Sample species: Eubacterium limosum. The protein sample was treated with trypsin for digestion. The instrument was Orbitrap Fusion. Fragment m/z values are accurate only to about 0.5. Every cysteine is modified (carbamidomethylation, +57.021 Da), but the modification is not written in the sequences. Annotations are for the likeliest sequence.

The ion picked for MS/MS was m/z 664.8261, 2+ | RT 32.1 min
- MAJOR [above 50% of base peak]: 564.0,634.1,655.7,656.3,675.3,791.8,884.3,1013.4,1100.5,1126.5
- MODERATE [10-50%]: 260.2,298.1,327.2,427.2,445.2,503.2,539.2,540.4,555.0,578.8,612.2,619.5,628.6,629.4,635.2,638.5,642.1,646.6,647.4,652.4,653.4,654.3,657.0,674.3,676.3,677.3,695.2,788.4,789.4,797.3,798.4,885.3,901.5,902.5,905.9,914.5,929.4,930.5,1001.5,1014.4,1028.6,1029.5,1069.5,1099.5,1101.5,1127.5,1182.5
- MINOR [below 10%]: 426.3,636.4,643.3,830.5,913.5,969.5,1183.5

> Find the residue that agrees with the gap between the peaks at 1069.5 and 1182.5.
The observed gap, 113.0, agrees with the residue mass of leucine or isoleucine (L/I), 113.1.

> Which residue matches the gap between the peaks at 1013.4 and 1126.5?
The gap comes to 113.1. The residue that fits is leucine or isoleucine (L/I), residue mass 113.1.

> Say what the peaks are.
260.2 [y2+ +LK], 503.2 [y4+ +DQ], 634.1 [y5+ +M], 797.3 [y6+ +Y], 884.3 [y7+ +S], 1013.4 [y8+ +E], 1126.5 [y9+ +L], 564.0 [y9++], 445.2 [b4+], 695.2 [b6+ +SY], 1069.5 [b9+ +MDQ], 1182.5 [b10+ +L], 298.1 [b3-H2O+], 427.2 [b4-H2O+], 655.7 [precursor-H2O++], 635.2 [y5+ isotope], 798.4 [y6+ isotope], 885.3 [y7+ isotope], 1014.4 [y8+ isotope], 1127.5 [y9+ isotope], 1183.5 [b10+ isotope]

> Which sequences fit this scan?
1. TTLESYMDQLK: 99%